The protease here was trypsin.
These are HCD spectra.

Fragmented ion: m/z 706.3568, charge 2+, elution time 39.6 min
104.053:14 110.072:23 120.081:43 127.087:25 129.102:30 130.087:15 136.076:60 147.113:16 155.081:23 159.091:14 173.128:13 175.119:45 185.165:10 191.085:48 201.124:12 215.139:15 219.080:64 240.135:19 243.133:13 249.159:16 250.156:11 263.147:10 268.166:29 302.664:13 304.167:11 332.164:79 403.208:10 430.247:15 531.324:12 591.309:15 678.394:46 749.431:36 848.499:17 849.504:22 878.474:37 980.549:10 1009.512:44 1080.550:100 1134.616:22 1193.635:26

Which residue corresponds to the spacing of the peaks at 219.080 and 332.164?
The interval measures 113.084 and matches leucine or isoleucine (L/I), residue mass 113.084.

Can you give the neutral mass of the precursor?
Multiplying (m/z − 1.00728) by 2 gives a neutral mass of 1410.699 Da.

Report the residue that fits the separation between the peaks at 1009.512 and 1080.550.
A residue mass of 71.037, that of alanine (A), matches the observed gap of 71.038.

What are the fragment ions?
- 104.053: imm(M)
- 120.081: imm(F)
- 155.081: b2-CH4SO
- 175.119: y1
- 191.085: a2
- 219.080: b2
- 268.166: b3-CH4SO
- 304.167: a3
- 332.164: b3
- 531.324: y5
- 678.394: y6
- 749.431: y7
- 878.474: y8
- 1009.512: y9
- 1080.550: y10
- 1193.635: y11

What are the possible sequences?
M(ox)AIAMEAFATALR (prob. 0.99)